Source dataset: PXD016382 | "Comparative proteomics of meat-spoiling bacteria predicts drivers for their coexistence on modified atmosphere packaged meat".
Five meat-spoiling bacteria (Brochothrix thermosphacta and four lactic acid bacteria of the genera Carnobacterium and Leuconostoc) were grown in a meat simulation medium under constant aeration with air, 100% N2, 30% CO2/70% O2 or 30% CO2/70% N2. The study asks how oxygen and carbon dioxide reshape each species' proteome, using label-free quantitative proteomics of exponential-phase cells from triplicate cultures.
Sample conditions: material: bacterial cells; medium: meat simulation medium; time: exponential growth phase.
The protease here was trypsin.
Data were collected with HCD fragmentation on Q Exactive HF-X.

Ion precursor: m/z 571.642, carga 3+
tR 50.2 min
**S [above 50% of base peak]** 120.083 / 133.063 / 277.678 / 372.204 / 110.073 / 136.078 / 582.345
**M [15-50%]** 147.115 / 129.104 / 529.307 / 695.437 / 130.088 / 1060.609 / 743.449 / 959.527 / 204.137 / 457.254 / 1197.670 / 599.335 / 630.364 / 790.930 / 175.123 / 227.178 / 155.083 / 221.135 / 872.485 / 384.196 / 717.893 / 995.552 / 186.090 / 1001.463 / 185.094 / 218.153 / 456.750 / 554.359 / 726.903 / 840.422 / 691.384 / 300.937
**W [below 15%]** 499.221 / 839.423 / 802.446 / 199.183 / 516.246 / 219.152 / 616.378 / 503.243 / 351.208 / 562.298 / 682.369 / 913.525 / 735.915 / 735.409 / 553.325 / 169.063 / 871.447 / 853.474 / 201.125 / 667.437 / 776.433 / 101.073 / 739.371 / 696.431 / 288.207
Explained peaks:
- y1, 133.063
- y5, 516.246
- b3, 372.204
- b5, 582.345
- b6, 695.437
- b9, 1060.609
- b10, 1197.670
- b10++, 599.335
- b12++, 691.384
- b13++, 726.903
- b14++, 790.930
- y5-NH3, 499.221
- y9-NH3, 1001.463
- b12-H2O++, 682.369
- b13-H2O++, 717.893
- a6, 667.437
- int. PSAQ, 384.196
- imm. Q, 101.073
- imm. H, 110.073
- imm. F, 120.083
Match: TRNPIIFAFHPSAQN (very high)
Formula: C78H117N23O21 | Calculated mass: 1711.8794 Da | Share of listed intensity explained: 41% | Protein match: Aldehyde-alcohol dehydrogenase (adhE, A0AAW9JXB7) | Residues: 143-157 | Organism: Carnobacterium maltaromaticum | Peptide ends: one end was not made by the enzyme | Residues whose order the peaks leave open: T1-N3, P4-I5, F7-F9, P11-S12